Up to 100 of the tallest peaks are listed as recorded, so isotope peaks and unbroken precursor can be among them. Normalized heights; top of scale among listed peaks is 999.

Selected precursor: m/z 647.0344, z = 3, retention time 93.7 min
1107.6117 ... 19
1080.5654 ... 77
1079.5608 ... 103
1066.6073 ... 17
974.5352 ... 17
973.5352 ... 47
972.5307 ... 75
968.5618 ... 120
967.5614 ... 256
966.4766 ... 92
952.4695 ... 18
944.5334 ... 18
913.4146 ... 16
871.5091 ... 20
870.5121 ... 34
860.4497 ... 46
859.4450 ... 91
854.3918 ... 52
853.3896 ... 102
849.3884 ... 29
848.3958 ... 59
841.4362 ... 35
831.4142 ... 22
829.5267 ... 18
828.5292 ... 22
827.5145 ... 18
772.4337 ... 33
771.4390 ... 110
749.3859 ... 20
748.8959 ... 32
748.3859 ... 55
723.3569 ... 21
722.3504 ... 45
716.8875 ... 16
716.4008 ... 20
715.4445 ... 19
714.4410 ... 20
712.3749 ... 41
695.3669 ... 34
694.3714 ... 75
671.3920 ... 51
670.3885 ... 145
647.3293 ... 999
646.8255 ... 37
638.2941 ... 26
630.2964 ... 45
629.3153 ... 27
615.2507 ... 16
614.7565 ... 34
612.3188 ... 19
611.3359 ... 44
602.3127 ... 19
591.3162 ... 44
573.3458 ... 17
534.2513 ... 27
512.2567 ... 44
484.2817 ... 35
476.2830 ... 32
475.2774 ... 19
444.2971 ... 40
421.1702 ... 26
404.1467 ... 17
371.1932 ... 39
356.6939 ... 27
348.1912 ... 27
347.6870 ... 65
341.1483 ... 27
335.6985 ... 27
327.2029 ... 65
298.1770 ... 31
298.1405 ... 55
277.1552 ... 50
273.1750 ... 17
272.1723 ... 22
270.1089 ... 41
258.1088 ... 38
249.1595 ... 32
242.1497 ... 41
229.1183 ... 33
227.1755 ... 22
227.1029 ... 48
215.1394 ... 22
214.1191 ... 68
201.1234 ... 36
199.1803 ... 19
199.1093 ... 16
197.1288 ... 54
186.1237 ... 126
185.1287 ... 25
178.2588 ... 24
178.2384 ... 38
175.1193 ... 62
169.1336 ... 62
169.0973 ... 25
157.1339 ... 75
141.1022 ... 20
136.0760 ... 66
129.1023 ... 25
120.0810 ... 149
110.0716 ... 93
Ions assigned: 967.5614 = y9 | 120.0810 = imm F | 670.3885 = y6 | 968.5618 = y9 isotope | 771.4390 = y7 | 110.0716 = imm H | 859.4450 = b7 | 694.3714 = b6-H2O | 972.5307 = b8 | 347.6870 = b6-H2O^2 | 175.1193 = y1 | 748.3859 = b13^2 | 671.3920 = y6 isotope | 973.5352 = b8 isotope | 860.4497 = b7 isotope | 611.3359 = b5 | 512.2567 = b4 | 712.3749 = b6 | 444.2971 = y4 | 841.4362 = b7-H2O | 484.2817 = y9^2 | 870.5121 = y8 | 298.1770 = internal PVT | 335.6985 = y6^2 | 348.1912 = internal VTF | 356.6939 = b6^2 | 871.5091 = y8 isotope | 475.2774 = y9-H2O^2 | 944.5334 = a8 | 974.5352 = b8 2nd isotope | 573.3458 = y5
Proposed sequence: HGFK(ac)VTFLPVTPEGLVR
Confidence: 90%
PTMs: acetylation on K4 | Molecular formula: C92H143N23O23 | Calculated mass: 1938.0727 Da | Intensity explained: 35% | Measured neutral mass: 1938.081 Da | Residues whose order the peaks leave open: H1-K4, G14-V16

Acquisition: Sample organism: Moorella thermoacetica ATCC 39073. Sample conditions: strain: ATCC 39073. For digestion, trypsin was used. The instrument was Orbitrap Fusion Lumos, and the fragmentation method was HCD.